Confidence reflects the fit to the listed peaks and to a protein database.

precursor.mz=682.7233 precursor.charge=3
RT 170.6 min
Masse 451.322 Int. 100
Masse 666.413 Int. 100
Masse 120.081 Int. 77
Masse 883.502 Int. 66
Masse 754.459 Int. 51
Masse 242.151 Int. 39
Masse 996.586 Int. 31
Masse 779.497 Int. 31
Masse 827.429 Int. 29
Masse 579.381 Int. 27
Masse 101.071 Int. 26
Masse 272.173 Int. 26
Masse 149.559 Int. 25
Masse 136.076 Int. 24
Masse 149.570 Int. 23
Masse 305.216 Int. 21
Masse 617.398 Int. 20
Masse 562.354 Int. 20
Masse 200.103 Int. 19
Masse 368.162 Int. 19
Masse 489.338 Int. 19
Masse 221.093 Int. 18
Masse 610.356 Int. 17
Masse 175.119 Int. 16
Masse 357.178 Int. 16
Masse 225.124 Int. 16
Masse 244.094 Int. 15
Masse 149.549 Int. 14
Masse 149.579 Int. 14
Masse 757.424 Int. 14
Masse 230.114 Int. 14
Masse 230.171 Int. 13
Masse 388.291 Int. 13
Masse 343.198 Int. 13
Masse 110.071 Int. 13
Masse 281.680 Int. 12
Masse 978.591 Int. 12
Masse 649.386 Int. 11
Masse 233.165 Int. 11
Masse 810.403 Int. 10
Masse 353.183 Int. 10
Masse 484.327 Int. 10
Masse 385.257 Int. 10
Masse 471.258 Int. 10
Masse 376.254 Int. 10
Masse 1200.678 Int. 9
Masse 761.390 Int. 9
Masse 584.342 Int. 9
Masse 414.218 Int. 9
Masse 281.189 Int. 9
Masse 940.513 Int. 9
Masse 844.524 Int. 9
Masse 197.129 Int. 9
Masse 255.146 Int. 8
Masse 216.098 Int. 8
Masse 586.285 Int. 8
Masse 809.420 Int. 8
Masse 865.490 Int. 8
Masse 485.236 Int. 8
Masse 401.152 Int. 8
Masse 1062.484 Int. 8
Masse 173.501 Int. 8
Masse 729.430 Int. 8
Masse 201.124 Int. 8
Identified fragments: y1 = 451.322, y2 = 579.381, y3 = 666.413, y4 = 779.497, y6 = 978.591, b2 = 242.151, b3 = 343.198, b4 = 471.258, b5 = 584.342, b7 = 827.429, b8 = 940.513, y2-NH3 = 562.354, y2-NH3 2+ = 281.680, y3-NH3 = 649.386, b2-NH3 = 225.124, b7-H2O = 809.420, b7-NH3 = 810.403, internal-LNE = 357.178, internal-QLNE = 485.236, Q immonium = 101.071, cleaved tag = 305.216
Suggested sequence: LQTQLNELQAQLSQK(tmtpro)
Match confidence: 99%
Modified residues: a TMTpro tag on K15; Calculated monoisotopic mass: 2045.1442 Da; Precursor error: +1.9 ppm; Intensity explained: 42%; Bond coverage: 11 of 14; Species: Mus musculus; Observed mass: 2045.148 Da

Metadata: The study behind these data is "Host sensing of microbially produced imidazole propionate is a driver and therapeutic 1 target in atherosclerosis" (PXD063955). The sample was sourced from Mus musculus. Protease for the digest: trypsin. Note that the data were acquired on Orbitrap Fusion with HCD fragmentation.